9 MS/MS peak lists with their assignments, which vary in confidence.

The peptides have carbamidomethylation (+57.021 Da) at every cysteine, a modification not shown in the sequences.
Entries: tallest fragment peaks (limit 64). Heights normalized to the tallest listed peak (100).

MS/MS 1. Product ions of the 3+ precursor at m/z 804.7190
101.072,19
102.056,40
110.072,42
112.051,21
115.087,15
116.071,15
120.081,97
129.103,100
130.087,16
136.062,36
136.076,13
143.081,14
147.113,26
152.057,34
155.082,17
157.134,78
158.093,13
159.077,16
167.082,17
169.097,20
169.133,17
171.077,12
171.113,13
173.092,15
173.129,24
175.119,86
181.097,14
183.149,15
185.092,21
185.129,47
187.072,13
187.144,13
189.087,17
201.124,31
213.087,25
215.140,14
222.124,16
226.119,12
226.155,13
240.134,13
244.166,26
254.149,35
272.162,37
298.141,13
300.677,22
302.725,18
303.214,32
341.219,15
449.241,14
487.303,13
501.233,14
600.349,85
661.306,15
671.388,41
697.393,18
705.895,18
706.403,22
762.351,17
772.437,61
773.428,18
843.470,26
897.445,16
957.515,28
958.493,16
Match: none found

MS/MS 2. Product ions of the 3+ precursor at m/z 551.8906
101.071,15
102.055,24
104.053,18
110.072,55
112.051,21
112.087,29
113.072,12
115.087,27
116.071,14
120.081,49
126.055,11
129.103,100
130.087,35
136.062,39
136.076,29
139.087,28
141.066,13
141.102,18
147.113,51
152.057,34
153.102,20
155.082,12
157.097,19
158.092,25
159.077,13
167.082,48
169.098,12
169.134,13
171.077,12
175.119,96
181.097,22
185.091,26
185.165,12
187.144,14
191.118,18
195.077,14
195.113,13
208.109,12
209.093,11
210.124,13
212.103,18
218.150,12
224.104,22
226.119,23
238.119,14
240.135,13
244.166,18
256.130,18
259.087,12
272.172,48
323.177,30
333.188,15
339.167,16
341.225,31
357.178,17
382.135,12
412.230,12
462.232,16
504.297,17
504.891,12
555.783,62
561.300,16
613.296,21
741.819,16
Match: TS[+79.9663]CDYRTEVESAR
Confidence: favoured, 75%
Competing matches: T[+79.9663]SCDYRTEVESAR (outside chance, 25%)
These differ only in where the modification sits.
Fragment ions, assuming the first: y1 +R 175.119 | y3 +SA 333.188 | y4 +E 462.232 | y5 +V 561.300 | y9++ 555.783 | y10++ +D 613.296 | y1-NH3 158.092 | b2-H3PO4 171.077 | Imm-E 102.055 | Imm-R-NH3 112.087 | Imm-Y 136.076

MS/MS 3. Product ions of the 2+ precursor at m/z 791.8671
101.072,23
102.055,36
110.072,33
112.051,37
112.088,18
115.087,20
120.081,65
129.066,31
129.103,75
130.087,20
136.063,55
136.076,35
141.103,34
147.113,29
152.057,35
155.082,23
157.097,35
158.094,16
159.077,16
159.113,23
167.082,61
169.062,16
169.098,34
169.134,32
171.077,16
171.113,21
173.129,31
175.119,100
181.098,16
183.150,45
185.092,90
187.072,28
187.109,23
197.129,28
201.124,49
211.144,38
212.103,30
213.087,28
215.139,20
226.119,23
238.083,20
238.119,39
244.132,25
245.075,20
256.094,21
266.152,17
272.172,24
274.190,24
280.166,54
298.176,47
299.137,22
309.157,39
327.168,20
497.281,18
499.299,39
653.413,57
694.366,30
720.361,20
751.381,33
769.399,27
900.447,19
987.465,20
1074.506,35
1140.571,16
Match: IPSLSSMS[+79.9663]SNPNLR
Confidence: favoured, 70%
Competing matches: IPSLSSMSS[+79.9663]NPNLR (outside chance, 30%)
These differ only in where the modification sits.
Fragment ions, assuming the first: y1 +R 175.119 | y4 +PNL 499.299 | b2 +IP 211.144 | b3 +S 298.176 | y1-NH3 158.094 | y7-H3PO4 769.399 | y8-H3PO4 900.447 | y9-H3PO4 987.465 | y10-H3PO4 1074.506 | b3-H2O 280.166 | a2 183.150 | int. SNP 299.137 | Imm-R-NH3 112.088

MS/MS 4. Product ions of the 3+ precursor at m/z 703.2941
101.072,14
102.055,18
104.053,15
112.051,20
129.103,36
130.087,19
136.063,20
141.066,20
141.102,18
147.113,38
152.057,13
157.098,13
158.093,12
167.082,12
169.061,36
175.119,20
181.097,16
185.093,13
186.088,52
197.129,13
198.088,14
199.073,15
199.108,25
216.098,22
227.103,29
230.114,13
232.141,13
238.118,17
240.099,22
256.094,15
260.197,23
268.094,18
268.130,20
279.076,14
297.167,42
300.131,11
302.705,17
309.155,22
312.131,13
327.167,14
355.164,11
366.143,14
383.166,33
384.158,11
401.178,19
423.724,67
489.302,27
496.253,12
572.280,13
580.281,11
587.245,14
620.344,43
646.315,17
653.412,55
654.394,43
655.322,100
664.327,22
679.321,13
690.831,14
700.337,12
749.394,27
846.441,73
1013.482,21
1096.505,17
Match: ANNTIT[+79.9663]PSS[+79.9663]SEPEMTQIK
Confidence: outside chance, 20%
Competing matches: ANNTITPS[+79.9663]S[+79.9663]SEPEMTQIK (outside chance, 20%); ANNTIT[+79.9663]PS[+79.9663]SSEPEMTQIK (outside chance, 20%); ANNTITPS[+79.9663]SS[+79.9663]EPEMTQIK (outside chance, 15%)
These differ only in where the modification sits.
Fragment ions, assuming the first: y1 +K 147.113 | y2 +I 260.197 | y4 +TQ 489.302 | y5 +M 620.344 | y6 +E 749.394 | y7 +P 846.441 | y7++ 423.724 | b2 +AN 186.088 | b3 +N 300.131 | b4 +T 401.178 | y1-H2O 129.103 | y1-NH3 130.087 | b2-NH3 169.061 | b4-H2O 383.166 | b5-H2O 496.253 | a2 158.093 | int. PEMTQ 587.245 | int. PEMTQI 700.337 | Imm-Q 101.072 | Imm-E 102.055 | Imm-M 104.053

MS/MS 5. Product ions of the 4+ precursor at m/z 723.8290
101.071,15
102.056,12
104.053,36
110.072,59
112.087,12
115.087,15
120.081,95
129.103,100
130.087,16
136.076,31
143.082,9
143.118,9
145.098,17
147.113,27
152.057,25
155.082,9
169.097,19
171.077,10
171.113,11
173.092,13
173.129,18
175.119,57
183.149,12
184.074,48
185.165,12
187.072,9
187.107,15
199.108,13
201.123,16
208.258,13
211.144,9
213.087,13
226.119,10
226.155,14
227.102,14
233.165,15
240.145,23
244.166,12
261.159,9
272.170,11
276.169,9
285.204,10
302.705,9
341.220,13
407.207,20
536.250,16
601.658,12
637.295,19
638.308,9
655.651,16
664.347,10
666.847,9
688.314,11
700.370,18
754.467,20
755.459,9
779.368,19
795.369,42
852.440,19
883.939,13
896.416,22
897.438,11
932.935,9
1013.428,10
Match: none found

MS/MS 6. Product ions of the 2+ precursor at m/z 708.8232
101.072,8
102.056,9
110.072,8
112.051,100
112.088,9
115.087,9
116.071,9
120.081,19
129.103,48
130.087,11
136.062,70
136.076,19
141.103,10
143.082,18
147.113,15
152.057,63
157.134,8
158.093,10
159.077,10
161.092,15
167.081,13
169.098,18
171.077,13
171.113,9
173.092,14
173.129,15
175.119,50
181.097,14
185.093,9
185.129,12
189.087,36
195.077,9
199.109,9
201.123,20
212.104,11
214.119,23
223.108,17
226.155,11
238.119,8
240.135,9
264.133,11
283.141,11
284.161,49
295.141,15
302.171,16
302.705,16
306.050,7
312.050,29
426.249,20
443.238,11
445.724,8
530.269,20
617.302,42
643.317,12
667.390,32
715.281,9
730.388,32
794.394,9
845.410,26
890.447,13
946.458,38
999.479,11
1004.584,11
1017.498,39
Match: TSIATDLSSAQS[+79.9663]R
Confidence: probable, 85%
Competing matches: TSIATDLSS[+79.9663]AQSR (outside chance, 15%)
These differ only in where the modification sits.
Chemical formula: C53H94N17O26P
Calculated monoisotopic mass: 1415.6294 Da
Fragment ions, assuming the first: y1 +R 175.119 | y6 715.281 | b2 +TS 189.087 | b3 +I 302.171 | y1-NH3 158.093 | y4-H3PO4 443.238 | y5-H3PO4 530.269 | y6-H3PO4 617.302 | y7-H3PO4 730.388 | y8-H3PO4 845.410 | y9-H3PO4 946.458 | y10-H3PO4 1017.498 | b2-H2O 171.077 | b3-H2O 284.161 | a2 161.092 | Imm-Q 101.072 | Imm-R-NH3 112.088

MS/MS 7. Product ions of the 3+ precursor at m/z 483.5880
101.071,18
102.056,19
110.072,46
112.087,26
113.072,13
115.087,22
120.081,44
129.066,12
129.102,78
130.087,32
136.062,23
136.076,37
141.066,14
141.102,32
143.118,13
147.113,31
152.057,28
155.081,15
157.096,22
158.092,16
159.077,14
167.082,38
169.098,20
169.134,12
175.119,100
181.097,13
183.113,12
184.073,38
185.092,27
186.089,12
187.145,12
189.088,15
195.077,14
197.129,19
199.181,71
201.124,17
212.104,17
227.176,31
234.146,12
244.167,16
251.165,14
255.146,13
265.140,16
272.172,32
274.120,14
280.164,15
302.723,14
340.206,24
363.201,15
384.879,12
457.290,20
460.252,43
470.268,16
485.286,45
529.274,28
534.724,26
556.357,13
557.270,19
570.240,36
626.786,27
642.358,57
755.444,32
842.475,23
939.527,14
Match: IIANPSLLS[+79.9663]PTSR
Confidence: secure, 99%
Chemical formula: C60H106N17O22P
Calculated monoisotopic mass: 1447.7436 Da
Fragment ions: y1 +R 175.119 | y3 +TS 363.201 | y4 +P 460.252 | b2 +II 227.176 | y1-NH3 158.092 | y5-H3PO4 529.274 | y5-H3PO4++ 265.140 | y6-H3PO4 642.358 | y7-H3PO4 755.444 | y8-H3PO4 842.475 | y9-H3PO4 939.527 | y9-H3PO4++ 470.268 | a2 199.181 | Imm-R-NH3 112.087

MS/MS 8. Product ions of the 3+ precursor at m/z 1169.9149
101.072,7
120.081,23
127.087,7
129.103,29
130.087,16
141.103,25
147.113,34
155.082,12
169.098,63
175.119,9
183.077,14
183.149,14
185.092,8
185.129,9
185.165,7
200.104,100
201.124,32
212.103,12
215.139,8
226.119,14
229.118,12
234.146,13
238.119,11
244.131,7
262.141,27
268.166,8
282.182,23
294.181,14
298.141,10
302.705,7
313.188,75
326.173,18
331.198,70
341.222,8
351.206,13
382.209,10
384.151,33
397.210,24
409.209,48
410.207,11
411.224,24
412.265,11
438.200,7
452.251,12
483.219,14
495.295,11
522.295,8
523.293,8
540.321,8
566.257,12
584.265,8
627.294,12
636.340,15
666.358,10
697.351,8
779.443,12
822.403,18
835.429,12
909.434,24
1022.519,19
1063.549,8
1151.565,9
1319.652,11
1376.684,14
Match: no confident match

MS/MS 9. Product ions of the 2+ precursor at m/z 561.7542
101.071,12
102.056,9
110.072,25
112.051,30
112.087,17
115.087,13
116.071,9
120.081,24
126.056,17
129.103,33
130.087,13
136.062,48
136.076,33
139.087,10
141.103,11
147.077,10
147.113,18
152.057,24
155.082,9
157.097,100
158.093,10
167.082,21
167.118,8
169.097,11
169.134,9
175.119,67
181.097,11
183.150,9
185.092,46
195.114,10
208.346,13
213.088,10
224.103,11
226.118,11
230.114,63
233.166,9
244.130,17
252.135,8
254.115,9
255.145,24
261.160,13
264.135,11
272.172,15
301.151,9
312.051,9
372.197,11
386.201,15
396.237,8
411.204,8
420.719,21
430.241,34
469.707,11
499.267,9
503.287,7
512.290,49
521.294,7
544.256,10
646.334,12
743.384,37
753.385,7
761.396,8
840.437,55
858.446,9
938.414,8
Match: SPPPFS[+79.9663]PTGR
Confidence: secure, 99%
Chemical formula: C47H72N13O17P
Calculated monoisotopic mass: 1121.4907 Da
Fragment ions: y1 +R 175.119 | y4 +PTG 430.241 | y8 938.414 | y8++ 469.707 | b2 +SP 185.092 | y1-NH3 158.093 | y5-H3PO4 499.267 | y6-H3PO4 646.334 | y7-H3PO4 743.384 | y7-H3PO4++ 372.197 | y8-H3PO4 840.437 | y8-H3PO4++ 420.719 | b2-H2O 167.082 | b3-H2O 264.135 | a2 157.097 | Imm-R-NH3 112.087 | Imm-F 120.081

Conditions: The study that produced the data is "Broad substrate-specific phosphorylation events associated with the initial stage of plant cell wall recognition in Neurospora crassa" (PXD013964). Origin (species): Neurospora crassa. Instrument for these spectra: Q Exactive.